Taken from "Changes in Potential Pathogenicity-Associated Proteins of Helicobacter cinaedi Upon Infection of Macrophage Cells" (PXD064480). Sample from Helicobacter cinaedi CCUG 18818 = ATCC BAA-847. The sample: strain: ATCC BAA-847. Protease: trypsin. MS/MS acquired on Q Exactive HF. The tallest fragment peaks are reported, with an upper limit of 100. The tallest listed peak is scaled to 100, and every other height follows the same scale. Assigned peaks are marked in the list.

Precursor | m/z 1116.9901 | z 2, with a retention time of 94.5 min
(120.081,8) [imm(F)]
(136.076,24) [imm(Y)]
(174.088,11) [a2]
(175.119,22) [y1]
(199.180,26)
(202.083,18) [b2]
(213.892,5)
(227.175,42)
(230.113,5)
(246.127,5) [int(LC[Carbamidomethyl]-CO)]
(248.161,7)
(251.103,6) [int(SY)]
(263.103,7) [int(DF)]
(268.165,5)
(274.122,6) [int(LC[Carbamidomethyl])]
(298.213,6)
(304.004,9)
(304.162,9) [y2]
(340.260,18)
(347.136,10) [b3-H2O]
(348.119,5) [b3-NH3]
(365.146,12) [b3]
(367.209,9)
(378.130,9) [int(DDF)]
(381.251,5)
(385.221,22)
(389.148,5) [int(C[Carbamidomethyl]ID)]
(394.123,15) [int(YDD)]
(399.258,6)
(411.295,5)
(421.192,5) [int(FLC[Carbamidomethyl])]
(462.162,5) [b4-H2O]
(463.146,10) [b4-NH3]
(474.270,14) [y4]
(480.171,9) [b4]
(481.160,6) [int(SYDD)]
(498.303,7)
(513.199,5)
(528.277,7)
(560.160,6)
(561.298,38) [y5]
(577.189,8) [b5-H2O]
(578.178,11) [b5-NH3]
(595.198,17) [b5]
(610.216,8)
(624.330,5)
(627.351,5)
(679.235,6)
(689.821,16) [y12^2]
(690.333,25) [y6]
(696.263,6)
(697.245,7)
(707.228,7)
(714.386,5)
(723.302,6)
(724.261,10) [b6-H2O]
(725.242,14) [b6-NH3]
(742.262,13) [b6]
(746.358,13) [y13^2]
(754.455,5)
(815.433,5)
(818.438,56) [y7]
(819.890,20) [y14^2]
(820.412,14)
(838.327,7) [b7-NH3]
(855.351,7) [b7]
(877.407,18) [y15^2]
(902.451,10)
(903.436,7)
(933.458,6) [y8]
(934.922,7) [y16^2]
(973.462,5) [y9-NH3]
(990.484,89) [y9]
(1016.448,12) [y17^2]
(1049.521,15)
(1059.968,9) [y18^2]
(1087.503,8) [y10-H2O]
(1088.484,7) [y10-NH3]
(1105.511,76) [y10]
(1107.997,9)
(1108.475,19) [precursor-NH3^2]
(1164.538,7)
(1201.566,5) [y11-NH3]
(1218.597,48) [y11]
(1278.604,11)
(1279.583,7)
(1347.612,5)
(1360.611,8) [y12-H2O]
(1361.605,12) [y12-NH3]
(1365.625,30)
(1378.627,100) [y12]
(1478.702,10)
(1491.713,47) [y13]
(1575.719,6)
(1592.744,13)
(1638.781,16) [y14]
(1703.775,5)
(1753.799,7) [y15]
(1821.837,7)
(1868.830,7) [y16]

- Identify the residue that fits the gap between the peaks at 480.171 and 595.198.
  The gap equals 115.027 and corresponds to aspartate (D), which has a residue mass of 115.027.

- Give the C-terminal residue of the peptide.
  The residue is arginine (R).

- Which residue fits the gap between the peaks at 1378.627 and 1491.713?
  Here the gap is 113.086, a match for leucine or isoleucine (L/I) with its residue mass of 113.084.

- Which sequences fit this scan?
  #1 NSYDDFLC[Carbamidomethyl]IDGDKESGIER 99%

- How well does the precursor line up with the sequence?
  theoretical_mz=1116.9893; error=+0.7 ppm.